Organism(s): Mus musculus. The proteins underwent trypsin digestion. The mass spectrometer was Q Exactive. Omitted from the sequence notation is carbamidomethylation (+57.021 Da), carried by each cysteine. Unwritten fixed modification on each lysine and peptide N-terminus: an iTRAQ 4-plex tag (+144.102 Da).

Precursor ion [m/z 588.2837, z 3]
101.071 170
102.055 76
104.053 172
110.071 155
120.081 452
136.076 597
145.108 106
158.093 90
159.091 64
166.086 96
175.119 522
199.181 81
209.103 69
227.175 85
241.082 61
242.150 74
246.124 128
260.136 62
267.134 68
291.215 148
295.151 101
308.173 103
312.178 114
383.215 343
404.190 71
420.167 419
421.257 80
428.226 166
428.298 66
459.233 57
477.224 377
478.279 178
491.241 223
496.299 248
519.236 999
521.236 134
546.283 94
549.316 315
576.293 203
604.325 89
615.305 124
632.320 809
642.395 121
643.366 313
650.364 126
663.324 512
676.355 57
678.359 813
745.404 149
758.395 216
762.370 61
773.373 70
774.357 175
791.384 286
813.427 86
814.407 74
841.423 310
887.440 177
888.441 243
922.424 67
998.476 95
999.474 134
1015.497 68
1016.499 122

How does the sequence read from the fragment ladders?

Given a precursor m/z of 588.2837 and a charge of 3+, the neutral mass equals 1761.829 Da.

y series, read from the C-terminus, starting from water plus a proton (19.018):
y1 175.119: +156.101 = R
y? 477.224: +302.105 = an open gap
y? 576.293: +99.069 = V
y? 663.324: +87.031 = S
y? 791.384: +128.060 = Q
y? 922.424: +131.040 = M
Gap from the last y ion to MH+: 840.41 = an open gap

b series, read from the N-terminus, starting from a proton (1.007):
b1 308.173: +307.166 = Y with the terminal +144.10
b2 421.257: +113.084 = L/I
b3 478.279: +57.022 = G
b4 549.316: +71.037 = A
b5 678.359: +129.043 = E
b6 841.423: +163.064 = Y

These steps get as far as YLGAEYMQSV<302.105>R, leaving the gaps open. L = Leu or Ile.

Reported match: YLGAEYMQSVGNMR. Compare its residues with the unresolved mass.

Gap 302.105 -> GNM (302.105)
The peptide's calculated mass is 1761.830 Da.

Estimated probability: 99%
What each peak is:
- b5, 678.359
- imm Y, 136.076
- y1, 175.119
- y6, 663.324
- y4, 477.224
- b4, 549.316
- b6, 841.423
- y7, 791.384
- y5, 576.293
- b3, 478.279
- y7-NH3, 774.357
- imm M, 104.053
- imm Q, 101.071
- a5, 650.364
- whole tag, 145.108
- b1, 308.173
- y1-NH3, 158.093
- a6, 813.427
- b2, 421.257
- imm E, 102.055
- internal LGA, 242.150
- y7-H2O, 773.373
- y8, 922.424